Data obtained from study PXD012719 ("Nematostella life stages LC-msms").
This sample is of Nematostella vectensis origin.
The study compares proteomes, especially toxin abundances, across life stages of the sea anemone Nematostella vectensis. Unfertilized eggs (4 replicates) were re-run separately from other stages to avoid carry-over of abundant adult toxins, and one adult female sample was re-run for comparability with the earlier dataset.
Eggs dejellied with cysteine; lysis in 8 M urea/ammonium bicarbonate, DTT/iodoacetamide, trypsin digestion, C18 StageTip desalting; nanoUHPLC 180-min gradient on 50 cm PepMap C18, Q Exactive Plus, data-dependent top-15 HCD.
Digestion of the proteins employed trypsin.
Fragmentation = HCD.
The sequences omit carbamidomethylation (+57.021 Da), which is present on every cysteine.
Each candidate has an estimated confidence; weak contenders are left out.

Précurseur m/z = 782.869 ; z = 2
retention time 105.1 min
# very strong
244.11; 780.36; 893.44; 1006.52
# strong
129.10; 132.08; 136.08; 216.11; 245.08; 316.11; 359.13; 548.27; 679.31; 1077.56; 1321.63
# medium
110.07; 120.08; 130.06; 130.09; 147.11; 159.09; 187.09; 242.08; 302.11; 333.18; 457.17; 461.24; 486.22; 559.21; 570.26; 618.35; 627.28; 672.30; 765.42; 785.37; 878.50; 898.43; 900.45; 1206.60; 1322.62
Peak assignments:
mz,ion
147.11,y1
333.18,y3
461.24,y4
548.27,y5
679.31,y6
780.36,y7
893.44,y8
1006.52,y9
1077.56,y10
1206.60,y11
1321.63,y12
244.11,b2
359.13,b3
559.21,b5
672.30,b6
129.10,y1-H2O
130.09,y1-NH3
216.11,a2
245.08,internal DE
302.11,internal WD
316.11,internal DEA
159.09,immonium W
Possible sequences:
  GWDEALLTMSQGEK (confidence 99%)
Modified residues: none | Calculated monoisotopic mass: 1563.7239 Da | Share of listed intensity explained: 73% | Source protein: peptidylprolyl isomerase (NEMVEDRAFT_v1g129106, A7SRS8) | Observed mass: 1563.723 Da | Stretches of unproven order: G1-W2, G12-E13
Probably mixed in: IHGYPCGIIANNGVLFSEAALK (3+, m/z 782.08): y6 618.35, y7 765.42, y8 878.50, b8 898.43